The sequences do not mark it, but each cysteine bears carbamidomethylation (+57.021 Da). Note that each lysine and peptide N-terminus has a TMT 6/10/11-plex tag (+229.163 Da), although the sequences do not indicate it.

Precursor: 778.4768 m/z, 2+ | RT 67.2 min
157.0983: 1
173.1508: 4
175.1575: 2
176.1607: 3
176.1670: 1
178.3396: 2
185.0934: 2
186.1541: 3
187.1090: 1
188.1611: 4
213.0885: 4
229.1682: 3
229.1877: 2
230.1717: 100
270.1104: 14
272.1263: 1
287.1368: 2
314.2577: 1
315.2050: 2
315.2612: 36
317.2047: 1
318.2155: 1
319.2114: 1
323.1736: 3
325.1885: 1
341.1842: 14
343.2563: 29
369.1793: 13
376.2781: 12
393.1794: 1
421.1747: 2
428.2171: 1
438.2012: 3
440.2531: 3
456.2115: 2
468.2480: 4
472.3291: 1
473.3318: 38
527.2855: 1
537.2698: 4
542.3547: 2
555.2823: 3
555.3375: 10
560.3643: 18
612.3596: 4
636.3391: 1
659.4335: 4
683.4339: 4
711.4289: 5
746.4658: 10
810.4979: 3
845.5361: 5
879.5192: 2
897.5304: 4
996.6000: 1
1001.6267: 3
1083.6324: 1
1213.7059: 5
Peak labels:
* 376.2781 = y1+ +K
* 473.3318 = y2+ +P
* 560.3643 = y3+ +S
* 659.4335 = y4+ +V
* 746.4658 = y5+ +S
* 845.5361 = y6+ +V
* 1001.6267 = y8+ +GV
* 1213.7059 = y10+ +PD
* 343.2563 = b1+ +I
* 555.3375 = b3+ +PD
* 612.3596 = b4+ +G
* 711.4289 = b5+ +V
* 810.4979 = b6+ +V
* 897.5304 = b7+ +S
* 996.6000 = b8+ +V
* 1083.6324 = b9+ +S
* 542.3547 = y3-H2O+
* 879.5192 = b7-H2O+
* 315.2612 = a1+
* 683.4339 = a5+
* 157.0983 = int. GV
* 185.0934 = int. SP
* 187.1090 = int. VS
* 213.0885 = int. PD
* 270.1104 = int. PDG
* 272.1263 = int. DGV
* 369.1793 = int. PDGV
* 468.2480 = int. PDGVV
* 555.2823 = int. PDGVVS
* 230.1717 = whole tag
Suggested sequence: IPDGVVSVSPK - 0.99
Mods: only the fixed ones
Chemical formula: C65[13C]8H124N14[15N]2O20
Intensity explained: 83%
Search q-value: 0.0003
Protein match: Calsyntenin-1 (CLSTN1, O94985)
Residues: 373-383
Neutral mass: 1554.939 Da
Residues the ladder does not order: P2-D3

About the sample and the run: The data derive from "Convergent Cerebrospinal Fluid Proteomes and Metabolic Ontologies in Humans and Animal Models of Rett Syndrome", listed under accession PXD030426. The study covers Homo sapiens and Rattus norvegicus. The proteins underwent trypsin digestion. The instrument was Orbitrap Fusion Lumos, and the fragmentation method was HCD.